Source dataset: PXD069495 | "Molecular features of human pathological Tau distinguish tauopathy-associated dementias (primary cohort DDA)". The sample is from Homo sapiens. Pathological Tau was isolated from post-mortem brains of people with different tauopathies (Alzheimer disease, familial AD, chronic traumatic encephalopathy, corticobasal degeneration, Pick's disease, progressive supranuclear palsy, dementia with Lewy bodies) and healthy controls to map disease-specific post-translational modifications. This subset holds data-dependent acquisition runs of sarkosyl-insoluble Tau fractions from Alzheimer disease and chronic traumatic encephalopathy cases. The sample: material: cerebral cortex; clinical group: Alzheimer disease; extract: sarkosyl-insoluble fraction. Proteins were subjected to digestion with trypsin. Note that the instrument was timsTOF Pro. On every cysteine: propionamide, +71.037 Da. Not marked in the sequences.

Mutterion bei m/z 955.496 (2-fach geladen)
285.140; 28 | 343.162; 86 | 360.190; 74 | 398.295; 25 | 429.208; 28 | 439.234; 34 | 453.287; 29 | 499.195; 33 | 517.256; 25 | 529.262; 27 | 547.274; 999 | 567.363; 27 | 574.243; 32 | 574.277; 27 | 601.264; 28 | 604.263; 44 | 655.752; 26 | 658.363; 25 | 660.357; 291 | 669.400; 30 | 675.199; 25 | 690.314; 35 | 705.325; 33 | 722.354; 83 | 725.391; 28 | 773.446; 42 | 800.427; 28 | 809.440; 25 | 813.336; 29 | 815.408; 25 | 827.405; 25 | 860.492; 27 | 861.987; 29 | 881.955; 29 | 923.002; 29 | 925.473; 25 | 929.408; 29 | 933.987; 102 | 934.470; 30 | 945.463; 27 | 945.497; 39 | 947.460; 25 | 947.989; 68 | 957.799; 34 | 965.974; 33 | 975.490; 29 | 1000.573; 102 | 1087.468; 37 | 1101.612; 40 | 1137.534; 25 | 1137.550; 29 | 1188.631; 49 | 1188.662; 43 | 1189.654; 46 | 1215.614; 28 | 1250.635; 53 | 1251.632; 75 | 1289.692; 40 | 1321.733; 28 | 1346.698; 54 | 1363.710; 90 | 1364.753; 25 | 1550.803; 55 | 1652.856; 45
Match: TR[+0.9840]TFNTSTGGLLLPSDTK (toss-up, 40%); or anything else (toss-up, 60%)
Peak annotations:
  547.27 y5
  660.36 y6
  773.45 y7
  1000.57 y10
  1101.61 y11
  1188.66 y12
  1289.69 y13
  1550.80 y15
  360.19 b3
  722.35 b6
  1137.55 b11
  1250.64 b12
  1363.71 b13
  529.26 y5-18
  343.16 b3-17
  604.26 b5-17
  705.33 b6-17
  1346.70 b13-17
  1251.63 b12 13C